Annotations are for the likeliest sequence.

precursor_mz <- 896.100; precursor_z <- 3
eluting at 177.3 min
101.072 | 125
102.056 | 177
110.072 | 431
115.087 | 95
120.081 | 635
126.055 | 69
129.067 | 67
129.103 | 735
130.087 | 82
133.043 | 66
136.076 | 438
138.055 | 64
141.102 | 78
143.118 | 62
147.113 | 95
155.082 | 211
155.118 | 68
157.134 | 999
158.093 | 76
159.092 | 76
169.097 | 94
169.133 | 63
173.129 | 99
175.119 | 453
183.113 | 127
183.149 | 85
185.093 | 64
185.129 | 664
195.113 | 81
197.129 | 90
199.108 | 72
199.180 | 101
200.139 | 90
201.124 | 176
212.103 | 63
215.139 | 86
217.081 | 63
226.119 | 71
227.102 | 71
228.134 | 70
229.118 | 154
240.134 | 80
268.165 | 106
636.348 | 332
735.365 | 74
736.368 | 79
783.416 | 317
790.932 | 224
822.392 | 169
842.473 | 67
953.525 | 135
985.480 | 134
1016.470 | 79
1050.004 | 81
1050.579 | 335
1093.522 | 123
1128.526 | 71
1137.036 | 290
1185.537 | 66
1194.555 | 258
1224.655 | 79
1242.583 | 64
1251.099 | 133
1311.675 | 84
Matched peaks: [(175.119, "y(1)"), (636.348, "y(6)"), (783.416, "y(7)"), (953.525, "y(9)"), (1050.579, "y(10)"), (1311.675, "y(13)"), (790.932, "y(15)(2+)"), (985.480, "y(18)(2+)"), (1050.004, "y(19)(2+)"), (1093.522, "y(20)(2+)"), (1137.036, "y(21)(2+)"), (1194.555, "y(22)(2+)"), (1251.099, "y(23)(2+)"), (185.129, "b(2)"), (158.093, "y(1)-17"), (1128.526, "y(21)-17(2+)"), (1185.537, "y(22)-18(2+)"), (1242.583, "y(23)-17(2+)"), (1016.470, "b(19)-18(2+)"), (157.134, "a(2)"), (101.072, "int GA-28"), (129.067, "int GA"), (155.082, "int PG"), (173.129, "int LS-28"), (183.113, "int LS-18"), (185.093, "int SP"), (201.124, "int LS"), (217.081, "int SE"), (229.118, "int LD"), (268.165, "int PGL"), (102.056, "E immonium"), (120.081, "F immonium"), (133.043, "C(cam) immonium")]
Suggested sequence: ALLDSSENC[Carbamidomethyl]DRLSSSPGLFGAFSVR via the M+1 peak
P(correct): 90%
Elemental formula: C114H181N33O40S
Calculated mass: 2684.2864 Da
Share of listed intensity explained: 64%
Cleavages seen: 13 of 24
Precursor neutral mass: 2685.278 Da (M+1 peak)
Residues whose order the peaks leave open: A1-L2, N8-D10, R11-L12, G17-L18, G20-V24

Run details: The material is from Homo sapiens. Experimental condition: material: peripheral blood mononuclear cells; treatment: untreated control; extract: nuclear proteins; method: Q Exactive LC-MS/MS. The enzyme used for digestion was trypsin. Peptide fragmentation: HCD.